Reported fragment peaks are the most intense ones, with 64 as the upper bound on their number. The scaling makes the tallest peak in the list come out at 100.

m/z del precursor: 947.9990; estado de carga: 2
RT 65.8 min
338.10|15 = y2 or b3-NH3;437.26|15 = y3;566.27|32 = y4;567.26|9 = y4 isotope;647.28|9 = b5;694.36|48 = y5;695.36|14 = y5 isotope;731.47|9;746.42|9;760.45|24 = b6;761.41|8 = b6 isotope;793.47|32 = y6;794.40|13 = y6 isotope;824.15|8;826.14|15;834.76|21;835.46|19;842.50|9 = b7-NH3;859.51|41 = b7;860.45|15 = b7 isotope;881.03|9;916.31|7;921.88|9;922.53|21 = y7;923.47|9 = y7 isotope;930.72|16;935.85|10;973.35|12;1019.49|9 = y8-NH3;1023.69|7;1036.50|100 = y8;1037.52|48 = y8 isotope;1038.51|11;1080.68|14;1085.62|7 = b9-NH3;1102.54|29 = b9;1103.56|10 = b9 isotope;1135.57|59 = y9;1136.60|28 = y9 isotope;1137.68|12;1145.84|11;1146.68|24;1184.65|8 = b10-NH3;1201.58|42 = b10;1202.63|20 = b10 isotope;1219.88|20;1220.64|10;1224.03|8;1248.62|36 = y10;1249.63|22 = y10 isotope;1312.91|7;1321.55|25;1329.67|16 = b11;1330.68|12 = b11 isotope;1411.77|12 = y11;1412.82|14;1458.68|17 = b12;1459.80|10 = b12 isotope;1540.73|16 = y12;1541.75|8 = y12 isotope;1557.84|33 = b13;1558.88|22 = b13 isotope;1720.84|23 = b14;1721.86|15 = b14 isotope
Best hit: ILQEYLVNEVQEVYR (prob. 99%)
Modifications: none; Precursor mass error: -0.1 ppm; Intensity explained: 75%; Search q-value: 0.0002; Order taken from the database: I1-Q3

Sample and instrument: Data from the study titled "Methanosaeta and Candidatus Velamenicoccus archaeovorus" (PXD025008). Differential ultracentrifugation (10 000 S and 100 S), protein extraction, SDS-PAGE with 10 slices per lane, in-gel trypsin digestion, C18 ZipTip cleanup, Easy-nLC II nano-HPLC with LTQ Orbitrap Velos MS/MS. Sample details: run type: fraction series; organism: Methanosaeta and Candidatus Velamenicoccus archaeovorus (enrichment culture); material: cells; medium: methanogenic medium with limonene as carbon source; extract: 10 000 S pellet (10kS cells); fraction: gel slice 02. Digestion enzyme: trypsin. Fragmentation was carried out by CID, with LTQ Orbitrap Velos as the instrument. MS2 resolution: low (0.5 m/z tolerance).